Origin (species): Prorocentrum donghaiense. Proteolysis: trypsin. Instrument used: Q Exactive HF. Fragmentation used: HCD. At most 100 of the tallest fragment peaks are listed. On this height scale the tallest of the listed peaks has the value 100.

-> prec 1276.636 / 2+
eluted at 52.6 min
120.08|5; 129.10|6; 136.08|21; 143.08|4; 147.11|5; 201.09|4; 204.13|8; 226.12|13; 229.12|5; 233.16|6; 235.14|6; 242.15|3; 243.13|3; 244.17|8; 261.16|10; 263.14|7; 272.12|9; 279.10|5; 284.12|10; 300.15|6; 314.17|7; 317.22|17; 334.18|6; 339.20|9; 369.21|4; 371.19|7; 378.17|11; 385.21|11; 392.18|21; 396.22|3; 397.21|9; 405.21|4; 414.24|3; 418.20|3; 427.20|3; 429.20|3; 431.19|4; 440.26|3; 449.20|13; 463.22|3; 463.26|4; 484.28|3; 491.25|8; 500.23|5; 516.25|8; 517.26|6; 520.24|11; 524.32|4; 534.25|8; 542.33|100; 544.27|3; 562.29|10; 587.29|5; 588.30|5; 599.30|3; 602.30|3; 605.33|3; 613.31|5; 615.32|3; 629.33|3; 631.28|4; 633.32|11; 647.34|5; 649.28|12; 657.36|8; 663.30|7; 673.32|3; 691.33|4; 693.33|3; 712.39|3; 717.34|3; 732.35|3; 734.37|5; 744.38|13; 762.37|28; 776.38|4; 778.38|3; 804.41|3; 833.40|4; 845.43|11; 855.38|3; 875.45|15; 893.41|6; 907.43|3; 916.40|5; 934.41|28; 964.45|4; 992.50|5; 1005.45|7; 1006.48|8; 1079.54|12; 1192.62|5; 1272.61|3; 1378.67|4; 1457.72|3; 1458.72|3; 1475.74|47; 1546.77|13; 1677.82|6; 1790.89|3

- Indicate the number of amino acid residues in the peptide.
  It has 24 residues.

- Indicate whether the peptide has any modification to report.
  No, none.

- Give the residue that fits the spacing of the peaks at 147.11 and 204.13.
  The spacing comes out at 57.02. That corresponds to glycine (G), residue mass 57.02.

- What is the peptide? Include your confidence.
  LDYVAAELMAPGEISFTSDPQLGK, very high, 99%

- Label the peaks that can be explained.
  m/z 147.11: y1
m/z 204.13: y2
m/z 317.22: y3
m/z 542.33: y5
m/z 657.36: y6
m/z 845.43: y8
m/z 992.50: y9
m/z 1079.54: y10
m/z 1192.62: y11
m/z 1378.67: y13
m/z 1475.74: y14
m/z 1546.77: y15
m/z 1677.82: y16
m/z 1790.89: y17
m/z 229.12: b2
m/z 392.18: b3
m/z 491.25: b4
m/z 562.29: b5
m/z 633.32: b6
m/z 762.37: b7
m/z 875.45: b8
m/z 129.10: y1-18
m/z 1457.72: y14-18
m/z 1458.72: y14-17
m/z 615.32: b6-18
m/z 463.26: a4
m/z 605.33: a6
m/z 734.37: a7
m/z 143.08: int AA
m/z 201.09: int AE
m/z 226.12: int PQ
m/z 235.14: int YV-28
m/z 242.15: int QL
m/z 243.13: int EL
m/z 263.14: int YV
m/z 272.12: int AAE
m/z 279.10: int DY
m/z 284.12: int PGE
m/z 300.15: int GEI
m/z 314.17: int AEL
m/z 334.18: int YVA
m/z 339.20: int PQL
m/z 371.19: int VAAE
m/z 378.17: int DYV
m/z 385.21: int AAEL
m/z 396.22: int PQLG
m/z 397.21: int PGEI
m/z 405.21: int YVAA
m/z 449.20: int DYVA
m/z 120.08: imm F
m/z 136.08: imm Y

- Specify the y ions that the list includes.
  y1, y2, y3, y5, y6, y8, y9, y10, y11, y13, y14, y15, y16 and y17.

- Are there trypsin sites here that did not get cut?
  Zero missed sites.

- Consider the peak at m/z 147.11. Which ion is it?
  m/z 147.11 is due to y1, that is, the last residue (K), charge 1+.